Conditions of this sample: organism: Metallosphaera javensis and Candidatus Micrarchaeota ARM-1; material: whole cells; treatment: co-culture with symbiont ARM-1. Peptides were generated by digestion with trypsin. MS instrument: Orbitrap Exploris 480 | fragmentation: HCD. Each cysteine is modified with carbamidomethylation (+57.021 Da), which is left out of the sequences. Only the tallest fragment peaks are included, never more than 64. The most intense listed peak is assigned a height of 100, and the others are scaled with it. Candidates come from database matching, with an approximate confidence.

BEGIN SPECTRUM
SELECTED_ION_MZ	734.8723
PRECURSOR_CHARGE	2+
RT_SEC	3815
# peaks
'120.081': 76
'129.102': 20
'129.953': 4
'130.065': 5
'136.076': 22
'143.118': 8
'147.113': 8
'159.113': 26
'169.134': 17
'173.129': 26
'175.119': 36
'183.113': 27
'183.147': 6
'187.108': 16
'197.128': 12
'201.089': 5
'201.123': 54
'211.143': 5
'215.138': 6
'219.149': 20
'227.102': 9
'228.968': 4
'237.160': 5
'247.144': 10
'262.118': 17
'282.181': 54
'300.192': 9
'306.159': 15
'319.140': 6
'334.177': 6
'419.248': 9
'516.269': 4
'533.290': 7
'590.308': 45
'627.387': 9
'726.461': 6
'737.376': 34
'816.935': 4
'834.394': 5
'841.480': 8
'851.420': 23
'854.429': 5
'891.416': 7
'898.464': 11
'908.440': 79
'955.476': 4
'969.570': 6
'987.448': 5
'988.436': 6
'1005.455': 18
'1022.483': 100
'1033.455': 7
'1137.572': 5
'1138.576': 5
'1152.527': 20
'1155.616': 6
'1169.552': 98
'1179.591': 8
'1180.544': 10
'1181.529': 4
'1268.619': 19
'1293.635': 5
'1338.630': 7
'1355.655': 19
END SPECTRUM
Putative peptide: ISVFNGNFGNLMR
Certainty: 99%
Other candidates: none in contention
Mods: none
Mass error: +0.5 ppm
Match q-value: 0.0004
Residues the ladder does not order: none
What each peak is:
175.119 y1
306.159 y2
419.248 y3
533.290 y4
590.308 y5
737.376 y6
851.420 y7
908.440 y8
1022.483 y9
1169.552 y10
1268.619 y11
1355.655 y12
201.123 b2
300.192 b3
834.394 y7-NH3
891.416 y8-NH3
1005.455 y9-NH3
1152.527 y10-NH3
1338.630 y12-NH3
183.113 b2-H2O
282.181 b3-H2O
173.129 a2
159.113 SV-CO internal
187.108 SV internal
219.149 VF-CO internal
247.144 VF internal
262.118 FN internal
319.140 FNG internal
334.177 SVF internal
120.081 imm. F